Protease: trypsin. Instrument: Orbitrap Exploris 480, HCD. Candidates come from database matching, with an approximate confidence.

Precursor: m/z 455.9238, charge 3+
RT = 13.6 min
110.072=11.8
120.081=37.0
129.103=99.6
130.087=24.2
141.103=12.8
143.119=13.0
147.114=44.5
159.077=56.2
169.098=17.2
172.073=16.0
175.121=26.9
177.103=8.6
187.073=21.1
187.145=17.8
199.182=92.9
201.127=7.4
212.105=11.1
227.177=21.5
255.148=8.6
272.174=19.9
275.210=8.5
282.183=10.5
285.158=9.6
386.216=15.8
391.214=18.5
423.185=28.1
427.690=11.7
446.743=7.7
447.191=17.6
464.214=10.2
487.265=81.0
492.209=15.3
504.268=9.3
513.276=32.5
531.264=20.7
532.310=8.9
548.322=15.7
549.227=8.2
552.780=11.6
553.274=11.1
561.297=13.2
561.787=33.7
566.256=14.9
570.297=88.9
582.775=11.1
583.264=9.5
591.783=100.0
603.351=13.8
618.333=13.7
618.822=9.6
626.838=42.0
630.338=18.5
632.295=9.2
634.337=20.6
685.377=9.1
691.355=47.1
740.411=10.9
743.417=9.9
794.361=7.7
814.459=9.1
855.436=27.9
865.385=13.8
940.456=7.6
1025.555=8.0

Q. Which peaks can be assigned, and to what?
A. 147.114 (y1), 275.210 (y2), 532.310 (y5), 603.351 (y6), 740.411 (y7), 855.436 (y8), 513.276 (y10(2+)), 570.297 (y11(2+)), 626.838 (y12(2+)), 227.177 (b2), 129.103 (y1-H2O), 130.087 (y1-NH3), 504.268 (y10-H2O(2+)), 561.297 (y11-H2O(2+)), 561.787 (y11-NH3(2+)), 199.182 (a2), 285.158 (internal-LNG), 110.072 (imm. H)

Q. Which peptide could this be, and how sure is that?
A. LLNGLDHAEGAKK (99%)